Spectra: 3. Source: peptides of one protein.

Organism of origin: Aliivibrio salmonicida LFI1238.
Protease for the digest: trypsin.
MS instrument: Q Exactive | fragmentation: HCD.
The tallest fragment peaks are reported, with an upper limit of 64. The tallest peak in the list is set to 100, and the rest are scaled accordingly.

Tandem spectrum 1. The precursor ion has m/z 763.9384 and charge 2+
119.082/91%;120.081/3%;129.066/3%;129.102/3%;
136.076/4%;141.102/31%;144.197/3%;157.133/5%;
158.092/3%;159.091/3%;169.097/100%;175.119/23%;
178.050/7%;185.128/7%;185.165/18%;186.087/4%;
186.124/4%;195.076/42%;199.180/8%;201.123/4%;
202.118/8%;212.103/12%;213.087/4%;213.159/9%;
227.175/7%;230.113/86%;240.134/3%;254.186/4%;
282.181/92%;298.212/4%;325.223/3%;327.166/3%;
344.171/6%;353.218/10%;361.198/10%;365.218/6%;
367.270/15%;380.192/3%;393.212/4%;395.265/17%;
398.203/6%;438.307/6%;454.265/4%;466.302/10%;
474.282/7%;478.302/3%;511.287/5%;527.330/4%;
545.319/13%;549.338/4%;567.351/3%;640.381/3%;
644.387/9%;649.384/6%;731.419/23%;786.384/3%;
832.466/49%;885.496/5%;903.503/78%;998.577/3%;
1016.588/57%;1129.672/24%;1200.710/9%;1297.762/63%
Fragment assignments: [(141.102, "internal-PA-CO"), (157.133, "internal-AL-CO"), (158.092, "y1-NH3"), (159.091, "imm. W"), (169.097, "internal-PA"), (175.119, "y1"), (185.128, "internal-AL"), (199.180, "internal-LL-CO"), (202.118, "a2"), (212.103, "b2-H2O"), (213.087, "b2-NH3"), (227.175, "internal-LL"), (230.113, "b2"), (282.181, "internal-PAL"), (298.212, "internal-ALL"), (327.166, "b3"), (344.171, "y2-NH3"), (361.198, "y2"), (380.192, "b4-H2O"), (395.265, "internal-PALL"), (398.203, "b4"), (466.302, "internal-PALLA"), (474.282, "y3"), (511.287, "b5"), (545.319, "y4"), (567.351, "internal-PALLAT"), (640.381, "y12-H2O²⁺"), (644.387, "y5"), (649.384, "y12²⁺"), (731.419, "y6"), (832.466, "y7"), (885.496, "y8-H2O"), (903.503, "y8"), (998.577, "y9-H2O"), (1016.588, "y9"), (1129.672, "y10"), (1200.710, "y11"), (1297.762, "y12")]
Leading candidate: TQPALLATSVALWR, 0.99

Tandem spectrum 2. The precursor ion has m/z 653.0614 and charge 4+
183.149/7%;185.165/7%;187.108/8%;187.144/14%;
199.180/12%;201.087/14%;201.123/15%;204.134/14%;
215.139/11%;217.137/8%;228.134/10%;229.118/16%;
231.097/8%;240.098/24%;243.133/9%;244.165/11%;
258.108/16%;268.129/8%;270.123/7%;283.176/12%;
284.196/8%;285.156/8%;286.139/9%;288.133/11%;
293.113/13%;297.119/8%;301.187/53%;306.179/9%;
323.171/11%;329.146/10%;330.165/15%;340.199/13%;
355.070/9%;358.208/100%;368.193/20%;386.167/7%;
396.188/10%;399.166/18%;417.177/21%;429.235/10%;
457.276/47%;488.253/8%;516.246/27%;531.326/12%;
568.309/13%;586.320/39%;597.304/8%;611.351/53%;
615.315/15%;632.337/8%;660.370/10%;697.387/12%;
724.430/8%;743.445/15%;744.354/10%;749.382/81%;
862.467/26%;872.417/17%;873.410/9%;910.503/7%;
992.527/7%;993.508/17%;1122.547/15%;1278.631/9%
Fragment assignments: [(187.108, "y2-NH3"), (201.087, "internal-AE"), (201.123, "internal-EV-CO"), (204.134, "y2"), (229.118, "internal-EV"), (231.097, "internal-TE"), (240.098, "internal-EQ-H2O"), (258.108, "internal-EQ"), (268.129, "internal-GVE-H2O"), (270.123, "b2-H2O"), (283.176, "y3-H2O"), (285.156, "internal-QGV"), (286.139, "internal-GVE"), (288.133, "b2"), (293.113, "internal-YE"), (301.187, "y3"), (329.146, "internal-AEQ"), (330.165, "internal-TEV"), (340.199, "y4-H2O"), (358.208, "y4"), (386.167, "internal-AEQG"), (399.166, "b3-H2O"), (417.177, "b3"), (429.235, "internal-TEVV"), (457.276, "y5"), (488.253, "y9-H2O²⁺"), (516.246, "b4"), (568.309, "y6-H2O"), (586.320, "y6"), (597.304, "b5-H2O"), (615.315, "b5"), (744.354, "b6"), (749.382, "y7"), (862.467, "y8"), (872.417, "b7"), (993.508, "y9"), (1122.547, "y10"), (1278.631, "y12")]
Leading candidate: WTEVVEQMAEQGVEMLYEVGPGK, 0.99

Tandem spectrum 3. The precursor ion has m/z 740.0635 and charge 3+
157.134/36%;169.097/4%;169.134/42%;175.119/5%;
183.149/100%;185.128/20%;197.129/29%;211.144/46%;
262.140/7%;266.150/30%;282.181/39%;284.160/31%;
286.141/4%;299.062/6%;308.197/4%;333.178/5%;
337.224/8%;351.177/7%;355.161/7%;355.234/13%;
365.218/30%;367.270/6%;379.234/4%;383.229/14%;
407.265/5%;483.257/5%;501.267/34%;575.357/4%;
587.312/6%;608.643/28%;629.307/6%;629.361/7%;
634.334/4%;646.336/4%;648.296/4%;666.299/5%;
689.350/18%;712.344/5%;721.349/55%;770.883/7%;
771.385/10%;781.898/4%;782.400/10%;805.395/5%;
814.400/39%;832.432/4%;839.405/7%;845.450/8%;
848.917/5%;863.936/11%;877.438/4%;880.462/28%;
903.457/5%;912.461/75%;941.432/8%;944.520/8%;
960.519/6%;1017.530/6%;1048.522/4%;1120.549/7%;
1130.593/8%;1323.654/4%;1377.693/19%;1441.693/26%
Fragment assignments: [(157.134, "a2"), (169.097, "internal-PA"), (169.134, "internal-PV-CO"), (183.149, "internal-LP-CO"), (185.128, "b2"), (197.129, "internal-PV"), (211.144, "internal-LP"), (262.140, "y2"), (266.150, "internal-PVS-H2O"), (282.181, "b3"), (284.160, "internal-PVS"), (308.197, "internal-PLP"), (333.178, "y3"), (355.161, "internal-PAAD"), (383.229, "internal-PVSV"), (407.265, "internal-PLPV"), (483.257, "y5-H2O"), (501.267, "y5"), (629.307, "y11²⁺"), (629.361, "y6"), (646.336, "y18³⁺"), (666.299, "internal-PSHC(cam)AL"), (689.350, "y13-CH4SO²⁺"), (712.344, "y13-H2O²⁺"), (721.349, "y13²⁺"), (770.883, "y14²⁺"), (771.385, "y14²⁺ 13C"), (782.400, "y15-CH4SO²⁺"), (805.395, "y15-H2O²⁺"), (814.400, "y15²⁺"), (863.936, "y16²⁺"), (880.462, "y17-CH4SO²⁺"), (903.457, "y17-H2O²⁺"), (912.461, "y17²⁺"), (960.519, "y9"), (1017.530, "y19²⁺"), (1120.549, "y10"), (1377.693, "y13-CH4SO"), (1441.693, "y13")]
Leading candidate: ALPLPVSVPSHC(cam)ALM(ox)KPAADK, 0.99

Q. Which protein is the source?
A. Malonyl CoA-acyl carrier protein transacylase (fabD, B6EIZ9).

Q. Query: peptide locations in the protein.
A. TQPALLATSVALWR (62-75), ALPLPVSVPSHCALMKPAADK (191-211), WTEVVEQMAEQGVEMLYEVGPGK (257-279).

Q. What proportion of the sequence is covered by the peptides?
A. They cover 58 of 307 residues (19%).